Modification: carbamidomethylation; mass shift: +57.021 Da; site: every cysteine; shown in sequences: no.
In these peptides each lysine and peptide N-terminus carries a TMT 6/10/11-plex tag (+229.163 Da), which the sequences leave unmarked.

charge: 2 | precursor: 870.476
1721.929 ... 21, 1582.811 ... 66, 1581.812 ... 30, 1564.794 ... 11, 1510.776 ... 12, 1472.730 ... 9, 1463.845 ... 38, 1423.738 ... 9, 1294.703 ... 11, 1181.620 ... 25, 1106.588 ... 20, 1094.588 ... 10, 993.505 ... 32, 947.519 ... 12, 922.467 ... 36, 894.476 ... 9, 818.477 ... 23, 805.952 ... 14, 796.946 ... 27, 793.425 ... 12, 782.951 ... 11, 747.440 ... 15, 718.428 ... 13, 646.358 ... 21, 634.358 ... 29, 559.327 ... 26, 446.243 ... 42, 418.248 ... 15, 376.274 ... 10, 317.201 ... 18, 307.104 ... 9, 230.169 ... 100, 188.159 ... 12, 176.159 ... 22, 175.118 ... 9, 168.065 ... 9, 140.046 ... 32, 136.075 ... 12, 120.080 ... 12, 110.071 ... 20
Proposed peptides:
1. SELSFEALKEE 99%
Modifications: only the fixed ones; Elemental formula: C72[13C]8H128N14[15N]2O26; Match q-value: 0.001; Species: Nematostella vectensis; Measured neutral mass: 1738.937 Da; Cleavage: one end was not made by the enzyme; Order not shown by the fragments: none
Ion assignments: immonium F at 120.080; tag ion at 230.169; b1+ at 317.201; a2+ at 418.248; b2+ at 446.243; b3+ at 559.327; y3+ at 634.358; b4+ at 646.358; y4+ at 747.440; b5+ at 793.425; b10++ at 796.946; y5+ at 818.477; a6+ at 894.476; b6+ at 922.467; y6+ at 947.519; b7+ at 993.505; y7+ at 1094.588; b8+ at 1106.588; y8+ at 1181.620; y9+ at 1294.703; y10+ at 1423.738; b9+ at 1463.845

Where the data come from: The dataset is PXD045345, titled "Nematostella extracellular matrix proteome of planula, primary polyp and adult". Sample origin: Nematostella vectensis. Conditions of this sample: material: decellularized mesoglea (extracellular matrix). The digesting enzyme was trypsin. Acquisition instrument: Q Exactive.